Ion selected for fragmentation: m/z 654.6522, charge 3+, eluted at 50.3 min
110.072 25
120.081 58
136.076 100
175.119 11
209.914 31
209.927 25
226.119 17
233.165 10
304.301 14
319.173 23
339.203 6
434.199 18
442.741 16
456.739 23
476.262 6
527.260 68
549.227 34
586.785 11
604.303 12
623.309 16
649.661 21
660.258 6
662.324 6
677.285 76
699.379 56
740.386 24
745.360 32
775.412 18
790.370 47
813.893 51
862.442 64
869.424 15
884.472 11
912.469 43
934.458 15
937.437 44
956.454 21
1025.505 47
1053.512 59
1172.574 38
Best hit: RLGSAVDYYFIQDDGSR
Chance of being right: 0.99
Explained intensity: 52%
Cleavages seen: 9 of 16
From protein: DNA polymerase epsilon catalytic subunit A (POLE, Q07864)
Precursor neutral mass: 1960.935 Da
Fragment annotation: imm(F) (120.08), imm(Y) (136.08), y1 (175.12), y3 (319.17), y4 (434.20), y5 (549.23), b10++ (586.79), y6-NH3 (660.26), y6 (677.29), b7 (699.38), y7 (790.37), b8 (862.44), y8 (937.44), b9 (1025.51), b10 (1172.57)

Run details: The material is from Homo sapiens. Recorded for this sample: strain: U2OS; material: cells; method: Q Exactive HF; fraction: F4. The sample was digested using trypsin. For these spectra the fragmentation method was HCD.